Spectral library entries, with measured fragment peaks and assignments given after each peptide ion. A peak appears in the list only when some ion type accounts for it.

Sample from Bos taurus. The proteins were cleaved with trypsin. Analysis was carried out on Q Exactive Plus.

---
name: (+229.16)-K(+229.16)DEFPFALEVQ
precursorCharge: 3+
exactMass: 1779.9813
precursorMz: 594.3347
ions:
  230.170: 1.00  # whole tag
  647.364: 0.56  # b(7)^2
  611.848: 0.50  # b(6)^2
  147.076: 0.48  # y(1)
  120.081: 0.47  # imm F
  489.785: 0.30  # b(4)^2
  538.317: 0.20  # b(5)^2
  416.254: 0.17  # b(3)^2
  351.730: 0.14  # b(2)^2
  703.903: 0.12  # b(8)^2
  102.055: 0.12  # imm E
  246.146: 0.11  # y(2)
  768.434: 0.10  # b(9)^2
Estimated confidence: very strong

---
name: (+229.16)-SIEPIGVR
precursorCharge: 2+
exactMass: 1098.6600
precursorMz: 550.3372
ions:
  230.170: 1.00  # whole tag
  175.119: 0.50  # y(1)
  559.329: 0.42  # b(3)
  541.344: 0.34  # y(5)
  158.092: 0.24  # y(1)-NH3
  317.202: 0.17  # b(1)
  112.087: 0.17  # imm R-NH3
  826.487: 0.14  # b(6)
  430.285: 0.14  # b(2)
  524.318: 0.10  # y(5)-NH3
  314.182: 0.10  # y(3)-NH3
  268.165: 0.08  # int(PIG)
  656.381: 0.08  # b(4)
  531.333: 0.08  # a(3)
  769.464: 0.07  # b(5)
  402.291: 0.06  # a(2)
  367.232: 0.05  # int(PIGV)
  331.211: 0.05  # y(3)
  783.473: 0.05  # y(7)
  289.207: 0.04  # a(1)
  102.055: 0.04  # imm E
  652.376: 0.04  # y(6)-H2O
  257.159: 0.04  # y(2)-NH3
  741.468: 0.04  # a(5)
Estimated confidence: very strong

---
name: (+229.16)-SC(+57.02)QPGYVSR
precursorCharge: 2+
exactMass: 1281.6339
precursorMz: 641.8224
ions:
  136.075: 1.00  # imm Y
  230.170: 0.95  # whole tag
  175.118: 0.91  # y(1)
  605.289: 0.73  # b(3)
  759.367: 0.54  # b(5)
  678.355: 0.43  # y(6)
  318.143: 0.42  # int(PGY)
  477.230: 0.37  # b(2)
  245.125: 0.34  # y(2)-NH3
  632.819: 0.34  # parent-H2O^2
  158.092: 0.33  # y(1)-NH3
  317.199: 0.30  # b(1)
  577.296: 0.28  # a(3)
  922.425: 0.28  # b(6)
  894.432: 0.26  # a(6)
  112.087: 0.24  # imm R-NH3
  449.235: 0.20  # a(2)
  155.081: 0.20  # int(PG)
  661.330: 0.19  # y(6)-NH3
  417.214: 0.18  # int(PGYV)
  289.205: 0.17  # a(1)
  966.433: 0.12  # y(8)
  1021.499: 0.11  # b(7)
  289.097: 0.11  # int(C(+57.02)Q)
  262.151: 0.11  # y(2)
  361.216: 0.08  # y(3)
Estimated confidence: very strong

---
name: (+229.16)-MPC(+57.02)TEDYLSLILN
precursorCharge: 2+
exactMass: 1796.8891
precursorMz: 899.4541
ions:
  136.075: 1.00  # imm Y
  963.409: 0.86  # b(6)
  1308.579: 0.33  # b(9)-H2O
  1126.472: 0.32  # b(7)
  361.210: 0.23  # b(1)
  230.170: 0.20  # whole tag
  618.292: 0.15  # b(3)
  848.381: 0.13  # b(5)
  201.123: 0.11  # int(LS)
  199.180: 0.10  # int(LI-CO)
  719.338: 0.10  # b(4)
  251.103: 0.10  # int(DY-CO)
  1326.590: 0.10  # b(9)
  603.206: 0.09  # int(PC(+57.02)TED)
  1239.558: 0.07  # b(8)
  346.124: 0.07  # int(TED)
  227.175: 0.07  # int(LI)
  173.128: 0.06  # int(LS-CO)
  102.055: 0.06  # imm E
  333.214: 0.05  # a(1)
  245.076: 0.05  # int(ED)
  183.113: 0.05  # int(LS-H2O)
  229.118: 0.04  # y(2)-NH3
  1439.663: 0.04  # b(10)
  1098.471: 0.04  # a(7)
  279.097: 0.04  # int(DY)
  258.090: 0.03  # int(PC(+57.02))
Estimated confidence: very strong